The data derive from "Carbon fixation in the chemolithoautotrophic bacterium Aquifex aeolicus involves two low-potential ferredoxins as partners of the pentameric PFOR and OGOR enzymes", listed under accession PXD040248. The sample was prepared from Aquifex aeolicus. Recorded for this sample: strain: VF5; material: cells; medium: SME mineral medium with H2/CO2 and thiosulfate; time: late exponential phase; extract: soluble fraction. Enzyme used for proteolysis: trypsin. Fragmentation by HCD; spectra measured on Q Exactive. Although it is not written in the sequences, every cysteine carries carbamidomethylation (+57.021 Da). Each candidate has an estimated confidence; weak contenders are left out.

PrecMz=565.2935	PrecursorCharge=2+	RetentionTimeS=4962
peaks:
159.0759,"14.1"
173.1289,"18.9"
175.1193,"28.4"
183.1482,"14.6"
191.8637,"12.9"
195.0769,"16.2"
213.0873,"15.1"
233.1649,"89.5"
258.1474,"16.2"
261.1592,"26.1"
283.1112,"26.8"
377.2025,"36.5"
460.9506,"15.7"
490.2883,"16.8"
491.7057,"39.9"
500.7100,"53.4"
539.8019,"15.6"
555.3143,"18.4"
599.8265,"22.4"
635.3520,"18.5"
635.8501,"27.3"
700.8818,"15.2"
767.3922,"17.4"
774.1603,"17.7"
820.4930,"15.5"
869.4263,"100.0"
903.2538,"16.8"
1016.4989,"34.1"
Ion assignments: 233.1649 -> a2 | 258.1474 -> y2-H2O | 261.1592 -> b2 | 377.2025 -> y3 | 490.2883 -> y4 | 635.3520 -> y5-H2O | 869.4263 -> y7 | 1016.4989 -> y8
Peptide candidates:
- IFSEYITEK 98%
Mods: none; Formula: C53H80N10O17; Explained intensity: 44%; Organism: Aquifex aeolicus; Precursor neutral mass: 1128.572 Da; Order not shown by the fragments: S3-Y5, T7-K9